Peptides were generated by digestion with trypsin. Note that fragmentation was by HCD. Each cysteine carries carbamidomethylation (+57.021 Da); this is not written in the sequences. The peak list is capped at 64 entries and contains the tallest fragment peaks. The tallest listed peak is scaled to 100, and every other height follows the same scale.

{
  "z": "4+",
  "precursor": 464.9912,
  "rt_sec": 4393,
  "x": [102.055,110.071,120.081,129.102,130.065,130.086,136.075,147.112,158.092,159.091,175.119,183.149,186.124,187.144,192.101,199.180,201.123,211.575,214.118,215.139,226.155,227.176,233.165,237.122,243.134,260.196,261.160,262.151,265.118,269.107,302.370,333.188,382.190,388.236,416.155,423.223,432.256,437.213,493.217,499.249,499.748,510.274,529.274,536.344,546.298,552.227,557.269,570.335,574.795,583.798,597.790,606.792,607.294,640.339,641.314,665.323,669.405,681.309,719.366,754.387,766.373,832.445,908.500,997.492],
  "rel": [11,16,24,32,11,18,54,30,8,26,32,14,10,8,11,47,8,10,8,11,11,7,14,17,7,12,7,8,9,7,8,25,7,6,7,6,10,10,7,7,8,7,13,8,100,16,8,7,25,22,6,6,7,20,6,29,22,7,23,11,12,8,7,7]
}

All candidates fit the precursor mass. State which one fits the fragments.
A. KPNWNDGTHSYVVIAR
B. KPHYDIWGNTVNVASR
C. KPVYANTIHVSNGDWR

Candidate B: KPHYDIWGNTVNVASR. Matched b and y ions per candidate: 3 for A, 10 for B and 2 for C.

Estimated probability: 99%
Labelled peaks: {"Imm-H": 110.07, "Imm-Y": 136.08, "y1-NH3": 158.09, "Imm-W": 159.09, "y1": 175.12, "b2": 226.16, "y2": 262.15, "y3": 333.19, "int. HYD": 416.16, "y4": 432.26, "b8(2+)": 499.25, "b8(2+) M+1": 499.75, "y5-NH3": 529.27, "y5": 546.30, "b10-H2O(2+)": 597.79, "b10(2+)": 606.79, "b10(2+) M+1": 607.29, "b6": 754.39, "b8": 997.49}